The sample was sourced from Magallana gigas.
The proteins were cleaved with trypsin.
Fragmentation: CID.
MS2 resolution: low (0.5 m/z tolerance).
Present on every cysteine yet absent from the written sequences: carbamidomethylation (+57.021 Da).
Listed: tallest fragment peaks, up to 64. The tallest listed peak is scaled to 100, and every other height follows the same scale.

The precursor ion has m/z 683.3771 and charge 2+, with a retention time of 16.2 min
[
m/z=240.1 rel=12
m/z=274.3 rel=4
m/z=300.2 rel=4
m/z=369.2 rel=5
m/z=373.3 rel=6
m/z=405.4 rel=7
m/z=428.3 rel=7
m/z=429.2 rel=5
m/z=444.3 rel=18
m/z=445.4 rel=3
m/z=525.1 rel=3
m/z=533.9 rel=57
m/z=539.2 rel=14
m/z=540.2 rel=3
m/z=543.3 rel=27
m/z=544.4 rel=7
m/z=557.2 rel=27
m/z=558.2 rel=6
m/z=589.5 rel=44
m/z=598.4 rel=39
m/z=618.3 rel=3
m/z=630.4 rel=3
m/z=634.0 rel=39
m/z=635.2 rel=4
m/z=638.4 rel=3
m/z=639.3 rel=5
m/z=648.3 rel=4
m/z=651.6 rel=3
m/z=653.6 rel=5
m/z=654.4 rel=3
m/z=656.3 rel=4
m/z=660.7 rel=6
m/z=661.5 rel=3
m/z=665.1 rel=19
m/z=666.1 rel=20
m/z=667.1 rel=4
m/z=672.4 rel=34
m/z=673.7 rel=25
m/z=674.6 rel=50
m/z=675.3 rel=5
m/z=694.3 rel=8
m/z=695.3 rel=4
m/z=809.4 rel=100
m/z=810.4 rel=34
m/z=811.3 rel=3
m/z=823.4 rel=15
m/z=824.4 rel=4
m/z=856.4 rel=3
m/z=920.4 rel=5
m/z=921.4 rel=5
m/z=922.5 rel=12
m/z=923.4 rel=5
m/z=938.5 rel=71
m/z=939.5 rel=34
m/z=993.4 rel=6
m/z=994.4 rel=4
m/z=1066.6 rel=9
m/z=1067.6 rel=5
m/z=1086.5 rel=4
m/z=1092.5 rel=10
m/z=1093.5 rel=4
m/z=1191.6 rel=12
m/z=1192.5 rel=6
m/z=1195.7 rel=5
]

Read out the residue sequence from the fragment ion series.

With m/z 683.3771 and charge 2+, the precursor has a neutral mass of 1364.740 Da.

Here is the y series, read from the C-terminus and starting from water plus a proton (19.018):
y2 274.3: +255.3 = a gap that fits R + V (order open)
y3 373.3: +99.0 = V
y4 444.3: +71.0 = A
y5 543.3: +99.0 = V
y6 672.4: +129.1 = E
y7 809.4: +137.0 = H
y8 938.5: +129.1 = E
y9 1066.6: +128.1 = K/Q
y10 1195.7: +129.1 = E
The gap from the last y ion to the whole peptide (MH+) is 170.0, which corresponds to a gap that fits A + V, or G + L/I (order open)

The b ladder begins at 1.007 (a proton) and is read from the N-terminus:
b ion 300.2: +299.2 = a gap that fits L/I + W (order open)
b ion 428.3: +128.1 = K/Q
b ion 557.2: +128.9 = E
b ion 694.3: +137.1 = H
b ion 823.4: +129.1 = E
b ion 922.5: +99.1 = V
b ion 993.4: +70.9 = A
b ion 1092.5: +99.1 = V
b ion 1191.6: +99.1 = V
(MH+ - H2O) less the final b ion: 156.1 = R

Partial sequence: <170.0>E(K/Q)EHEVAVVR.

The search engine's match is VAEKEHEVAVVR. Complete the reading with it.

170.0 = VA (calculated 170.106)
Whole peptide: calculated 1364.741 Da, measured 1364.740.

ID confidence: 99%
Fragment assignments: {"274.3": "y2", "373.3": "y3", "444.3": "y4", "543.3": "y5", "672.4": "y6", "809.4": "y7", "405.4": "y7++", "938.5": "y8", "1066.6": "y9", "533.9": "y9++", "1195.7": "y10", "598.4": "y10++", "634.0": "y11++", "300.2": "b3", "428.3": "b4", "557.2": "b5", "694.3": "b6", "823.4": "b7", "922.5": "b8", "993.4": "b9", "1092.5": "b10", "1191.6": "b11", "920.4": "y8-H2O", "589.5": "y10-H2O++", "539.2": "b5-H2O", "674.6": "precursor-H2O++", "445.4": "y4 isotope", "544.4": "y5 isotope", "558.2": "b5 isotope", "695.3": "b6 isotope", "810.4": "y7 isotope", "824.4": "b7 isotope", "923.4": "b8 isotope", "939.5": "y8 isotope", "994.4": "b9 isotope", "1067.6": "y9 isotope", "1093.5": "b10 isotope", "1192.5": "b11 isotope"}